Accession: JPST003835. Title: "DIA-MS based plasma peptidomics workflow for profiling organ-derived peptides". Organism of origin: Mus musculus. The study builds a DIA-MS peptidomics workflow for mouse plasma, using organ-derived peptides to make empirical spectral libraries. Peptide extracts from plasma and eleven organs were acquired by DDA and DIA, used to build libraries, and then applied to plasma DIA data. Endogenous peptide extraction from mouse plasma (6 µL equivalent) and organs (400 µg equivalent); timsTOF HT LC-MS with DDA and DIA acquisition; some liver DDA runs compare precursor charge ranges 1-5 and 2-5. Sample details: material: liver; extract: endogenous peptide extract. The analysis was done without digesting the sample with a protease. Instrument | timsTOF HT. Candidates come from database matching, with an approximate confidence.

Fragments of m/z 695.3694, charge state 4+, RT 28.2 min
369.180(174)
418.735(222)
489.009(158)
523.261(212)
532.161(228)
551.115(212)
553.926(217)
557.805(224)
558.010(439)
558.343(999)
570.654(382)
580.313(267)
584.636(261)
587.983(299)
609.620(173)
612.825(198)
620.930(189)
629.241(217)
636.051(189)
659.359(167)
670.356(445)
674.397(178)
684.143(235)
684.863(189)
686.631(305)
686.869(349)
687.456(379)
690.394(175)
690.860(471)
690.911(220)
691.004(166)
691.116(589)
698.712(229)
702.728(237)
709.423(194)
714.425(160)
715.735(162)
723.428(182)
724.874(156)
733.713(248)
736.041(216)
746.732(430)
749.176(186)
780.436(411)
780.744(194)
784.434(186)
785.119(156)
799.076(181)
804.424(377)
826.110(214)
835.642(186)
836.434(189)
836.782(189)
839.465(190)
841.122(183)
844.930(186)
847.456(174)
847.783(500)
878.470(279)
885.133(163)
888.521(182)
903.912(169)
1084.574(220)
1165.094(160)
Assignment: [Gln->pyro-Glu]-QKEATTEQQLRELFEKQKFKSAQ - tentative
Peak annotations: 691.12 = parent-NH3^4, 690.86 = parent-H2O^4, 746.73 = y18^3, 580.31 = y5, 733.71 = b18^3, 418.74 = y7^2, 523.26 = b5-H2O, 690.39 = y6-H2O, 369.18 = b3, 1165.09 = b19-NH3^2